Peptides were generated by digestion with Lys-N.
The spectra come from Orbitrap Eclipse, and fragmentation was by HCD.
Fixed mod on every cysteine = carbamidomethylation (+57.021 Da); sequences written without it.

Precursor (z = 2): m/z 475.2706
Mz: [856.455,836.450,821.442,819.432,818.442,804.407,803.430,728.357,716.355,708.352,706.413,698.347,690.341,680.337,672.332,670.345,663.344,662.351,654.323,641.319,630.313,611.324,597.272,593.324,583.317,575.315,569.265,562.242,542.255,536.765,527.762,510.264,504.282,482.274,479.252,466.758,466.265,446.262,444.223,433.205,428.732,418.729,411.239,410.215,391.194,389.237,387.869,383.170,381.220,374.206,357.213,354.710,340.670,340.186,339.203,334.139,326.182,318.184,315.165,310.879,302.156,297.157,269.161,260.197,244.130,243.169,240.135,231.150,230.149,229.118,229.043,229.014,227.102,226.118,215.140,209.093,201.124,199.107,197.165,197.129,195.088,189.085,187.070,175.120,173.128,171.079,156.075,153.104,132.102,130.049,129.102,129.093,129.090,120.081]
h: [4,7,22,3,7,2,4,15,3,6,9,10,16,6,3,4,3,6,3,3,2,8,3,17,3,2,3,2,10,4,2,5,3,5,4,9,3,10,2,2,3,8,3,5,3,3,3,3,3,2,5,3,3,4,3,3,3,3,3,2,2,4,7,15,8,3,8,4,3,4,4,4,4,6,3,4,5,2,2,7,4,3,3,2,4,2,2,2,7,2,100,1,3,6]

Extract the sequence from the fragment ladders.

Neutral precursor mass: 948.527 Da, from m/z 475.2706 at charge 2+.

In the y series, reading runs from the C-terminus and begins at water plus a proton (19.018):
y1 132.102: +113.084 = L/I
y2 260.197: +128.095 = K
y3 389.237: +129.040 = E
y4 446.262: +57.025 = G
y5 593.324: +147.062 = F
y6 706.413: +113.089 = L/I
y7 821.442: +115.029 = D
Delta (MH+ - last y): 128.09 = K

The b ions, taken from the N-terminus, build up from a proton (1.007):
b2 244.130: +243.123 = a mass that would fit D + K, or R + S
b3 357.213: +113.083 = L/I
b4 504.282: +147.069 = F
b6 690.341: +186.059 = a mass that would fit A + D, or E + G
b7 818.442: +128.101 = K
Gap between the last b ion and the whole peptide (MH+, less water): 113.08 = L/I

Match = KDLFGEKI, mass (calc.) = 948.528 Da. The steps do not tell L from I, so the letters chosen there are not shown by the ladders.

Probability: 0.99
Marked peaks: 120.081 F immonium; 132.102 y1; 226.118 b2-H2O; 227.102 b2-NH3; 243.169 y2-NH3; 244.130 b2; 260.197 y2; 297.157 int GEK-H2O; 315.165 int GEK; 318.184 int LFG; 334.139 int FGE; 339.203 b3-H2O; 340.186 b3-NH3; 357.213 b3; 389.237 y3; 433.205 int DLFG; 446.262 y4; 466.265 precursor-H2O 2+; 466.758 precursor-NH3 2+; 504.282 b4; 575.315 y5-H2O; 593.324 y5; 662.351 a6; 672.332 b6-H2O; 690.341 b6; 706.413 y6; 803.430 y7-H2O; 804.407 y7-NH3; 818.442 b7; 821.442 y7